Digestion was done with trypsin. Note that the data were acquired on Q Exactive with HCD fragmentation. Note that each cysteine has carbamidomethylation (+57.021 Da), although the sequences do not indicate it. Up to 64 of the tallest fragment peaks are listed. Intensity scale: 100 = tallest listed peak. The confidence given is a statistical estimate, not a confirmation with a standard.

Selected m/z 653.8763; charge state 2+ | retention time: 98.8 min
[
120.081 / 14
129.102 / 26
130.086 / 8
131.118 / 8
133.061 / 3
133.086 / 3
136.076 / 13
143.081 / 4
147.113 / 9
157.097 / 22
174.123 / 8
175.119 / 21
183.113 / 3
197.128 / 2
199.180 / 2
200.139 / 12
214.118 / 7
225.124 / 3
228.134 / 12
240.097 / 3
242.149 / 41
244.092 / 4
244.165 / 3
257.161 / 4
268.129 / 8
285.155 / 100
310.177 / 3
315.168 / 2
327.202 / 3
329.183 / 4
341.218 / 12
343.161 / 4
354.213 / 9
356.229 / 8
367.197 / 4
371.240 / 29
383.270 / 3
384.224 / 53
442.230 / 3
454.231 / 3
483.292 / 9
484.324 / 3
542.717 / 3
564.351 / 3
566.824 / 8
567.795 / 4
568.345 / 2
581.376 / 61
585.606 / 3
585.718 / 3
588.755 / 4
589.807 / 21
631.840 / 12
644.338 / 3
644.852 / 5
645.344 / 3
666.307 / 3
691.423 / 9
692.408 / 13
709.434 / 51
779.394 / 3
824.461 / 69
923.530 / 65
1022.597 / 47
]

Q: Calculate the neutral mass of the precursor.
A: 1305.738 Da, where the mass equals 2 times (m/z − 1.00728).

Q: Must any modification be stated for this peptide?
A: Yes, modified as follows: carbamylation on the N-terminus.

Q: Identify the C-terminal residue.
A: That is arginine (R).

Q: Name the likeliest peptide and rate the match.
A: [Carbamyl]-LQVVDQPLPVR [90%]

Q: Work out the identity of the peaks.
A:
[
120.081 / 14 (?)
129.102 / 26 (a1)
130.086 / 8 (?)
131.118 / 8 (?)
133.061 / 3 (?)
133.086 / 3 (?)
136.076 / 13 (?)
143.081 / 4 (?)
147.113 / 9 (?)
157.097 / 22 (b1)
174.123 / 8 (?)
175.119 / 21 (y1)
183.113 / 3 (?)
197.128 / 2 (internal-PV)
199.180 / 2 (?)
200.139 / 12 (internal-QV-CO)
214.118 / 7 (?)
225.124 / 3 (?)
228.134 / 12 (internal-QV)
240.097 / 3 (?)
242.149 / 41 (?)
244.092 / 4 (internal-DQ)
244.165 / 3 (?)
257.161 / 4 (a2)
268.129 / 8 (b2-NH3)
285.155 / 100 (b2)
310.177 / 3 (?)
315.168 / 2 (?)
327.202 / 3 (internal-QVV)
329.183 / 4 (?)
341.218 / 12 (?)
343.161 / 4 (internal-VDQ)
354.213 / 9 (y3-NH3)
356.229 / 8 (a3)
367.197 / 4 (b3-NH3)
371.240 / 29 (y3)
383.270 / 3 (?)
384.224 / 53 (b3)
442.230 / 3 (internal-QVVD)
454.231 / 3 (internal-DQPL)
483.292 / 9 (b4)
484.324 / 3 (y4)
542.717 / 3 (?)
564.351 / 3 (y5-NH3)
566.824 / 8 (y10-H2O++)
567.795 / 4 (?)
568.345 / 2 (?)
581.376 / 61 (y5)
585.606 / 3 (?)
585.718 / 3 (?)
588.755 / 4 (?)
589.807 / 21 (?)
631.840 / 12 (?)
644.338 / 3 (?)
644.852 / 5 (?)
645.344 / 3 (?)
666.307 / 3 (?)
691.423 / 9 (?)
692.408 / 13 (y6-NH3)
709.434 / 51 (y6)
779.394 / 3 (?)
824.461 / 69 (y7)
923.530 / 65 (y8)
1022.597 / 47 (y9)
]